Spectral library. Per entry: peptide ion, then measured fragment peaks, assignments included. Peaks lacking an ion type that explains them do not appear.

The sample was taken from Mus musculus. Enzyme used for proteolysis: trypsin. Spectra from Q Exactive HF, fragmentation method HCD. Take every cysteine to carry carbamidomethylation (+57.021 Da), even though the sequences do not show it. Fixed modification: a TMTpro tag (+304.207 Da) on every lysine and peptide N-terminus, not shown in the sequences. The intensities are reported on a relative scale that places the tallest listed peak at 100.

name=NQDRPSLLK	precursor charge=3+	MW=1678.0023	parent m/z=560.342
Mass | norm. int. % | Ion
--- | --- | ---
305.21 | 59.0 | whole tag
409.73 | 12.6 | b4 2+
419.26 | 29.5 | b1
451.32 | 100.0 | y1
509.34 | 19.0 | y6 2+
547.32 | 12.8 | b2
564.40 | 52.8 | y2
662.34 | 34.9 | b3
801.42 | 17.4 | b4-NH3
861.58 | 30.3 | y5
END
Estimated confidence: 99%